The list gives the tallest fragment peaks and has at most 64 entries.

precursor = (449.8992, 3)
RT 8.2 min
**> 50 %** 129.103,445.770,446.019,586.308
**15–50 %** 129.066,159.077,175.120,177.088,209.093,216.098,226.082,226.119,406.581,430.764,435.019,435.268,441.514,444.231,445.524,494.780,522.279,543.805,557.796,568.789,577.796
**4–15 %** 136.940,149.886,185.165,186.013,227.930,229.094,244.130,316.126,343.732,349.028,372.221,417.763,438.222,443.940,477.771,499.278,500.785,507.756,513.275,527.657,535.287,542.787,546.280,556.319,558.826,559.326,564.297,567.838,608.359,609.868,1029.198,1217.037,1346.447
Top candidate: DKKKVENNSAGAS (90%)
Modified residues: none
Theoretical neutral mass: 1346.6790 Da
Error: -2.4 ppm
Cleavages seen: 5 of 12
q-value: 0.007
Protein match: RE1-silencing transcription factor-like isoform X4 (LOC113493546, A0A7E5VGK3)
Protein positions: 624-636
Matched peaks: 159.077 = y2-18, 177.088 = y2, 216.098 = y3-18, 226.119 = b2-18, 244.130 = b2, 316.126 = int NNS, 372.221 = b3, 444.231 = p-17(3+), 513.275 = b9-18(2+), 522.279 = b9(2+), 557.796 = b10(2+), 577.796 = b11-17(2+), 586.308 = b11(2+)

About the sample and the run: Sample: Trichoplusia ni. Recorded for this sample: strain: High Five cells; material: purified recombinant human UBR4/KCMF1/CALM1 complex with copurified insect proteins; extract: HisTrap affinity and size-exclusion purification. Proteins were subjected to digestion with Asp-N. Which instrument and fragmentation? Orbitrap Exploris 480 and HCD.